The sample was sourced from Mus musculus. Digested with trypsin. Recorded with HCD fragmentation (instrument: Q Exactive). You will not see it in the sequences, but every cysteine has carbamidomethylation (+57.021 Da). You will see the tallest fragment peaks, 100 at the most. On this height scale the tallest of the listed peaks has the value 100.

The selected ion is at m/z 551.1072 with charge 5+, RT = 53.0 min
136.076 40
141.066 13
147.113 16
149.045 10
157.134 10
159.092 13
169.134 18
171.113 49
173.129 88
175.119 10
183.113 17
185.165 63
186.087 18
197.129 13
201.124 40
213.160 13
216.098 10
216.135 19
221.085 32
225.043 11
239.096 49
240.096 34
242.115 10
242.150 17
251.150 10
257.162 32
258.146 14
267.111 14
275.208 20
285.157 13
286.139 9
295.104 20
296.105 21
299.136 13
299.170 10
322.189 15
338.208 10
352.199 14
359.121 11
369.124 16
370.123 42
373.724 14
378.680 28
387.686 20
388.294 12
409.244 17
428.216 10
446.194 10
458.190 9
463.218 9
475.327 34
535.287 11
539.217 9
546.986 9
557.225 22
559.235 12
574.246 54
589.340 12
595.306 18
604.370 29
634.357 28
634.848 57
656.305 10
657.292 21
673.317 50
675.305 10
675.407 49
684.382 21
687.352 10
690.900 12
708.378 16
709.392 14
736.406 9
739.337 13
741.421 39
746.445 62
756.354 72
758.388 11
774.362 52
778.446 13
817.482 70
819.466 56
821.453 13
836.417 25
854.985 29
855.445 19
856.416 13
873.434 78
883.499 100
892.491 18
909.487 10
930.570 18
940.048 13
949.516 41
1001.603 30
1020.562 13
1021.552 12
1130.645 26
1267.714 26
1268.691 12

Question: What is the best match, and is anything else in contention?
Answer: SKDDQVTVIGAGVTLHEALAAAESLKK
Confidence in the match: 0.99
Close rivals: n/a

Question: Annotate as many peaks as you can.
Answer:
147.113,y1
171.113,internal IG
173.129,internal VT-28
183.113,internal VT-18
185.165,internal VI-28
186.087,internal GAG
201.124,internal VT
213.160,internal VI
216.135,b2
242.150,internal IGA
251.150,internal LH
258.146,internal GVT
267.111,internal HE
275.208,y2
285.157,internal GAGV
299.170,internal IGAG
338.208,y6^2
352.199,internal TLH
359.121,internal DDQ
373.724,y7^2
378.680,b7-18^2
387.686,b7^2
388.294,y3
409.244,y8^2
428.216,b8-18^2
446.194,b4
458.190,internal DDQV
475.327,y4
557.225,b5-17
574.246,b5
589.340,y18^3
604.370,y5
634.357,y12^2
673.317,b6
675.407,y6
690.900,y13^2
741.421,y14^2
746.445,y7
756.354,b7-18
774.362,b7
817.482,y8
819.466,y16^2
854.985,y17^2
856.416,b8-17
873.434,b8
883.499,y18^2
930.570,y9
940.048,y19^2
1001.603,y10
1130.645,y11
1267.714,y12
1268.691,y25^2

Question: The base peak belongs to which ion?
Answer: Assignment for m/z 883.499: y18^2, i.e. the last 18 residues (GAGVTLHEALAAAESLKK), charge 2+.